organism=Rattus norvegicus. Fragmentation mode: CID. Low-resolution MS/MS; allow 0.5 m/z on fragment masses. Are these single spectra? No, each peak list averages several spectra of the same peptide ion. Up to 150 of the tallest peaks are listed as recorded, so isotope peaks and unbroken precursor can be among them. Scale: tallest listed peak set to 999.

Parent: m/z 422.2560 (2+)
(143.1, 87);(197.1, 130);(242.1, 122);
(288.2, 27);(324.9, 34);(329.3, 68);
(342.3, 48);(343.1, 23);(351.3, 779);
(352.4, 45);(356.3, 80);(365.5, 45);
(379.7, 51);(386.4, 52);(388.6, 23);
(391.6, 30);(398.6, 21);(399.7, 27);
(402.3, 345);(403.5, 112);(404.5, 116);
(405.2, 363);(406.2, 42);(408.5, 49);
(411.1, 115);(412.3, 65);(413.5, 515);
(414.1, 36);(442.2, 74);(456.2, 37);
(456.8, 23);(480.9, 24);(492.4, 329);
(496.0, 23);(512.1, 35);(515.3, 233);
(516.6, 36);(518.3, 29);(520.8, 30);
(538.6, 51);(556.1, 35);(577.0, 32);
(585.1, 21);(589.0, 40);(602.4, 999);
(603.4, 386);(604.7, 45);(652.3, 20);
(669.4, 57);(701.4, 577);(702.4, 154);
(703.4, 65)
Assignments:
y5 602.4
y6²⁺ 351.3
y6 701.4
prec-H2O²⁺ 413.5
y5+i 603.4
y3 402.3
y4 515.3
y6+i 702.4
b3 242.1
b2 143.1
b5 442.2
b4 329.3
b7 669.4
y2 288.2
b7-NH3 652.3
Peptide: AAVSLNIR (prob. 99%)
Modified residues: none | Share of listed intensity explained: 65% | Bonds covered: 6 of 7 | Organism: Rattus norvegicus | Order not fixed by the main ion series: none